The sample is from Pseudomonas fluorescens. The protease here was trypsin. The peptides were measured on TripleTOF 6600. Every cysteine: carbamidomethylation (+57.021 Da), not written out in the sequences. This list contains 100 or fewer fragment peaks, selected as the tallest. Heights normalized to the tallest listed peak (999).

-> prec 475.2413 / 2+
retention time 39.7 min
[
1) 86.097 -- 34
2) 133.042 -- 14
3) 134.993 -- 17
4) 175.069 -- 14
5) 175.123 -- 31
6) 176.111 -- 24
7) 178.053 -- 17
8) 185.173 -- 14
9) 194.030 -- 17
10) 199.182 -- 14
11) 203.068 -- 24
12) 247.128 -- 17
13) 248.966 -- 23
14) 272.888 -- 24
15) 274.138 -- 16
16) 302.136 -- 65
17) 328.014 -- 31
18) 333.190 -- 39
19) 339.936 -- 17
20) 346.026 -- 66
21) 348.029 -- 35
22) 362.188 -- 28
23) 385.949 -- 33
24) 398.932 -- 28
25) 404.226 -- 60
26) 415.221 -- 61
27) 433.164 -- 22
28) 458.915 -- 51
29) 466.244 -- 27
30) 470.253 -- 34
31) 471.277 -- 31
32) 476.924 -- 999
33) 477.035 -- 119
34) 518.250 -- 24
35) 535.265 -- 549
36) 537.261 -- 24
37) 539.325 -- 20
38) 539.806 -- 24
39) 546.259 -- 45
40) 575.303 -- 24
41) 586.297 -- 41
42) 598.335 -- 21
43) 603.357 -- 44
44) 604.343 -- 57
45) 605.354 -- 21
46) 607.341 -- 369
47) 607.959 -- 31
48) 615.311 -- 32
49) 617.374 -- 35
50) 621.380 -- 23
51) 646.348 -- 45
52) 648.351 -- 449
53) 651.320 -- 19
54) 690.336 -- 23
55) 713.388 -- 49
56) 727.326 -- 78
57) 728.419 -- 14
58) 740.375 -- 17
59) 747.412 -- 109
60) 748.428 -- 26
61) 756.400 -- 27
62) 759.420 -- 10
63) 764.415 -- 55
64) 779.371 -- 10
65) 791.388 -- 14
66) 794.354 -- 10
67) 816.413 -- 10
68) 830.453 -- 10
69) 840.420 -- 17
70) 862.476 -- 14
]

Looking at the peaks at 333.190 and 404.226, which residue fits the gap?
The difference is 71.036, which corresponds to alanine (A), residue mass 71.037.

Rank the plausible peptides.
SDVIMATGR
Assignment confidence: 0.99

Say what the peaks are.
86.097 [imm(L/I)], 175.069 [a2+], 203.068 [b2+], 274.138 [a3+], 302.136 [b3+], 333.190 [y3+], 404.226 [y4+], 415.221 [b4+], 466.244 [p-H2O++], 535.265 [y5+], 546.259 [b5+], 648.351 [y6+], 747.412 [y7+]

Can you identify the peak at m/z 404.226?
m/z 404.226 is due to y4+, that is, the last 4 residues (ATGR), charge 1+.

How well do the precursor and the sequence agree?
Computed m/z 475.2422, giving -1.9 ppm error.